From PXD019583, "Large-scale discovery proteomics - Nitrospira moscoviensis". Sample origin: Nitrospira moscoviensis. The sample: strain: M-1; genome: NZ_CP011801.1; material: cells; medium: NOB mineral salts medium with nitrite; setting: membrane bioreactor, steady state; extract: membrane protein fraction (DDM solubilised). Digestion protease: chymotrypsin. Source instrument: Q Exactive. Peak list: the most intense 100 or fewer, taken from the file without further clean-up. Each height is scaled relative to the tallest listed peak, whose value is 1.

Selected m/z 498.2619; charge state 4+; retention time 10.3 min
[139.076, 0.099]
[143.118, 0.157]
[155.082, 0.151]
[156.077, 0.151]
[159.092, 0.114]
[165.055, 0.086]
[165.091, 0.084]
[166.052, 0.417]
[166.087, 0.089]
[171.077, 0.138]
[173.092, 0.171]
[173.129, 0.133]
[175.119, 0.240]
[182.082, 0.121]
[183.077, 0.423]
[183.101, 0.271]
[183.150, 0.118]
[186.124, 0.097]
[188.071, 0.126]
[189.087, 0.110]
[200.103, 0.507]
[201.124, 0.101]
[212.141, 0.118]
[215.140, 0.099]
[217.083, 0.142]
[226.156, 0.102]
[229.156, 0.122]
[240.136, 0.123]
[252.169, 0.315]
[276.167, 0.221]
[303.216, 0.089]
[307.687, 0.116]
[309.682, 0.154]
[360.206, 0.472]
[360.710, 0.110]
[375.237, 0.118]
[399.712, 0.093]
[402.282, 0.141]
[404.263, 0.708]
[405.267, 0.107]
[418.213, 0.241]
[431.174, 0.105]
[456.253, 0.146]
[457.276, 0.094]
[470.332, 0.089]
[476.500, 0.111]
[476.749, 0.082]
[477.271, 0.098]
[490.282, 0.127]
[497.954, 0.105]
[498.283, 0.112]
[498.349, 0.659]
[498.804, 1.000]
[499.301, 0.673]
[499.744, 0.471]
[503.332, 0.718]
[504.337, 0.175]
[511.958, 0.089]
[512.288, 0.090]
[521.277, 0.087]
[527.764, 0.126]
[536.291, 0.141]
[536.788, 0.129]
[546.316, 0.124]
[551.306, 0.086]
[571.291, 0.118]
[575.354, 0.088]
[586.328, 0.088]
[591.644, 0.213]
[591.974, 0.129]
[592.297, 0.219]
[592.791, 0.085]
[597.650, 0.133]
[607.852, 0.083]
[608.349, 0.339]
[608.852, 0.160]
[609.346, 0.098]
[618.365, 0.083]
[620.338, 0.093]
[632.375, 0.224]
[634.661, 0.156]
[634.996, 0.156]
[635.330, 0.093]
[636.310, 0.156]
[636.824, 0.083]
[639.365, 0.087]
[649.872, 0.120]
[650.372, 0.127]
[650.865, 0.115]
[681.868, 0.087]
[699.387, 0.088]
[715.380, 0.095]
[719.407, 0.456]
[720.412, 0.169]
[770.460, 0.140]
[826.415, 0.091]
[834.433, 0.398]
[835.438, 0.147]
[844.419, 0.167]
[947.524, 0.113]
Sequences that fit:
1) AQEEKRTAELDSEVKRT | confident, 99%
Calculated monoisotopic mass: 1989.0127 Da
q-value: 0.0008
Source protein: LysM domain-containing protein (NITMOv2_2298, A0A0K2GCW8)
Location: 54-70
Neutral mass: 1989.018 Da
Termini: one end was not made by the enzyme
Labelled peaks: 276.167 y2 +RT, 404.263 y3 +K, 503.332 y4 +V, 252.169 y4++, 632.375 y5 +E, 719.407 y6 +S, 360.206 y6++, 834.433 y7 +D, 947.524 y8 +L, 597.650 y15+++, 200.103 b2 +AQ, 636.310 b11++, 307.687 y5-H2O++, 183.077 b2-NH3, 826.415 b7-NH3, 360.710 y6++ iso1, 405.267 y3 iso1, 504.337 y4 iso1, 720.412 y6 iso1, 835.438 y7 iso1